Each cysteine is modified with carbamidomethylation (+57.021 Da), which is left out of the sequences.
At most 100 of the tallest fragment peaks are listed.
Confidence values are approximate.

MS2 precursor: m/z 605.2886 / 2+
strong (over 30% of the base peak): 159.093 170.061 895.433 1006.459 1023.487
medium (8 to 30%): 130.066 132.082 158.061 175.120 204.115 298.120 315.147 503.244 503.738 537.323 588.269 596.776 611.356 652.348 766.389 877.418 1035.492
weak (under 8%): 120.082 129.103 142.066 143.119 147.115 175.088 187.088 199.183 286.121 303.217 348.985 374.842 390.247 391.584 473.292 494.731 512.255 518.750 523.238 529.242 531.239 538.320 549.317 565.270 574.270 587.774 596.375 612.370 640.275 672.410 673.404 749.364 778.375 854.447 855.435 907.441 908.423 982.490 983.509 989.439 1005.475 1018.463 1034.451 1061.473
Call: WQENDFSKR
How sure: 0.99
Competing matches: none
Mods: none; Formula: C53H76N16O17; Theoretical neutral mass: 1208.5574 Da; Mass error: +4.3 ppm; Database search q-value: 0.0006; From protein: Acetyl-CoA carboxylase 1 (ACACA, Q13085); Position in protein: 269-277; Neutral mass: 1208.563 Da
Assigned peaks: 120.08: Imm-F | 159.09: Imm-W | 175.12: y1 | 298.12: b2-NH3 | 303.22: y2 | 315.15: b2 | 390.25: y3 | 503.24: y8-H2O++ | 503.74: y8-NH3++ | 512.26: y8++ | 537.32: y4 | 596.78: precursor-NH3++ | 652.35: y5 | 749.36: y6-NH3 | 766.39: y6 | 877.42: y7-H2O | 895.43: y7 | 1005.48: y8-H2O | 1006.46: y8-NH3 | 1023.49: y8

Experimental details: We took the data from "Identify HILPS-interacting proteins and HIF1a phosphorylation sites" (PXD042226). Taxon: Homo sapiens. Sample conditions: material: RNA pull-down eluate; treatment: bait: biotinylated antisense HILPS RNA (control). Peptides were produced with trypsin as the protease. Instrument: Q Exactive, HCD.